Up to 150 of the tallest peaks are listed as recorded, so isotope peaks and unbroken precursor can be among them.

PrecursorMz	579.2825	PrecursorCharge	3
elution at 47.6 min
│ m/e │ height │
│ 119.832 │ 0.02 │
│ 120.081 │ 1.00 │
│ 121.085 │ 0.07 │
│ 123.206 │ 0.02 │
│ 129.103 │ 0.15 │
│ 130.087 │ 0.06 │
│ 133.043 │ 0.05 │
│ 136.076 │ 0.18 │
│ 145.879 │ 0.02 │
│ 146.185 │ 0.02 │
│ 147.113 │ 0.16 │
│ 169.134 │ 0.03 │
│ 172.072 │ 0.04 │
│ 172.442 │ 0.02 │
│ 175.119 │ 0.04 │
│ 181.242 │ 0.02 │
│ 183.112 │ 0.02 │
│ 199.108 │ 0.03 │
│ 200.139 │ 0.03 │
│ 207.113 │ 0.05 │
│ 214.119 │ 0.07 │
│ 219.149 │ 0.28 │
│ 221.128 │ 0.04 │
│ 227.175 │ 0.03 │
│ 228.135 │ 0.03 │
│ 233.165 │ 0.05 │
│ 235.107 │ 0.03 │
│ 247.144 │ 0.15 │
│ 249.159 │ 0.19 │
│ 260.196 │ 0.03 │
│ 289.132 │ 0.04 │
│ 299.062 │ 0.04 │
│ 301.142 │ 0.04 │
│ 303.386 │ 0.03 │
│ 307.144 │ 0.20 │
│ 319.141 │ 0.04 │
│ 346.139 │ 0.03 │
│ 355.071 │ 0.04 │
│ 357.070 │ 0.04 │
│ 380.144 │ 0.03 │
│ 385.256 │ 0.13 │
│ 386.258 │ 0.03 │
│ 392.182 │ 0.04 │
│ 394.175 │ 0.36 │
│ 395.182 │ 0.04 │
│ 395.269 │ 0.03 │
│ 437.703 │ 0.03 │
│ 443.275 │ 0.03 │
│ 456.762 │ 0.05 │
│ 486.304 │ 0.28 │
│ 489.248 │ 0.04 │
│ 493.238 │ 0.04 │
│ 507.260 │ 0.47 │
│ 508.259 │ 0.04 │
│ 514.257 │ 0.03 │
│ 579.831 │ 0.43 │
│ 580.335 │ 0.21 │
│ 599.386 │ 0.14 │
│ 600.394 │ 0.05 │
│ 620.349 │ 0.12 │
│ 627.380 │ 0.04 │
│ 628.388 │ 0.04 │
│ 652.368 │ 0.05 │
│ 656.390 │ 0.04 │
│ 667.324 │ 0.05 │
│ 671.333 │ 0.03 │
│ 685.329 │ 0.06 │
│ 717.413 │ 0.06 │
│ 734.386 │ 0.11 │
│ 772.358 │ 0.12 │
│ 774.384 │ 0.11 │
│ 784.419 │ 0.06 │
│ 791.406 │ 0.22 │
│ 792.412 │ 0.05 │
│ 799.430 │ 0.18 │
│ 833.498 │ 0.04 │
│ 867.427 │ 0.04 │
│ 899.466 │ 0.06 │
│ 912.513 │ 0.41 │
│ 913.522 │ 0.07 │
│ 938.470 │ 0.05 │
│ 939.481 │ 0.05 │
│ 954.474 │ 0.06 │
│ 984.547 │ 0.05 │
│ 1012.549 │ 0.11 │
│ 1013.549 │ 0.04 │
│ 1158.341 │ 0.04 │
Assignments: 120.081 [immonium F] | 121.085 [immonium F 13C] | 129.103 [y1-H2O] | 130.087 [y1-NH3] | 133.043 [immonium C(cam)] | 136.076 [immonium Y] | 147.113 [y1] | 172.072 [int. GN] | 200.139 [int. NI-CO] | 207.113 [int. FS-CO] | 227.175 [int. IL] | 228.135 [int. NI] | 235.107 [int. FS] | 249.159 [a2] | 289.132 [y2-H2O] | 307.144 [y2] | 319.141 [int. FGN] | 380.144 [int. YDT] | 392.182 [b3] | 394.175 [y3] | 395.182 [y3 13C] | 489.248 [y4-H2O] | 507.260 [y4] | 508.259 [y4 13C] | 620.349 [y5] | 734.386 [y6] | 774.384 [y7-NH3] | 791.406 [y7] | 792.412 [y7 13C] | 938.470 [y8] | 939.481 [y8 13C]
Putative peptide: LYDTFSAFGNILSC[+57.0215]K (99%)
PTMs: carbamidomethylation on C14; Elemental formula: C79H118N18O24S; Calculated monoisotopic mass: 1734.8287 Da; Precursor error: -1.7 ppm; Matched intensity: 49%; Bonds covered: 9 of 14; Residues the ladder does not order: L1-D3, T4-A7

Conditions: Species of origin: Homo sapiens. Experimental condition: run type: fraction series; strain: MHCC97H; material: cells; health: hepatocellular carcinoma; method: Q Exactive, data-dependent LC-MS/MS; fraction: fraction 19. Fragmentation by HCD.